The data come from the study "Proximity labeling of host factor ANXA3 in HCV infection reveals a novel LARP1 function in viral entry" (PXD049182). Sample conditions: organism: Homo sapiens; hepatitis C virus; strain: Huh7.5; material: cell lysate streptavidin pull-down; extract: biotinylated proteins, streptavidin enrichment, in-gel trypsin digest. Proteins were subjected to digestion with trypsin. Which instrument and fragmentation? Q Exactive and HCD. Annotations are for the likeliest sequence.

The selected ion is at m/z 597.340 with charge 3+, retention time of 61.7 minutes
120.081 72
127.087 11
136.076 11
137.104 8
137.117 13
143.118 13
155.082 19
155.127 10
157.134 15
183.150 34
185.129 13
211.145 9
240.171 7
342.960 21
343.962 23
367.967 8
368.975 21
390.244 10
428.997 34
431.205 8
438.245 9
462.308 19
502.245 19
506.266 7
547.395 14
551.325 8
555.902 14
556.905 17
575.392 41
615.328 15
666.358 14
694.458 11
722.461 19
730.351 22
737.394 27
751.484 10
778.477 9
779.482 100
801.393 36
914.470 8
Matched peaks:
y1 +K[+8.0142]: 155.13
y3 +M[+15.9949]E: 431.21
y4 +A: 502.25
y5 +I: 615.33
y6 +D: 730.35
y7 +A: 801.39
y8 +I: 914.47
y9++ +P: 506.27
b4: 462.31
b5 +L: 575.39
b6 +F: 722.46
b7 +G: 779.48
b7++: 390.24
y1-H2O: 137.12
y4-CH4SO: 438.25
y5-CH4SO: 551.33
y6-CH4SO: 666.36
y7-CH4SO: 737.39
a5: 547.40
a7: 751.48
int GP-CO: 127.09
int GP: 155.08
int IA-CO: 157.13
int PI-CO: 183.15
int IA: 185.13
int PI: 211.15
immonium F: 120.08
First choice: R[+10.0083]PVVLFGPIADIAM[+15.9949]EK[+8.0142] (prob. 0.99)
PTMs: a heavy SILAC label on R1, oxidation on M14 and a heavy SILAC label on K16
Formula: C69[13C]12H134N14[15N]6O22S
Intensity explained: 75%
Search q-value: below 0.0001
Measured neutral mass: 1788.998 Da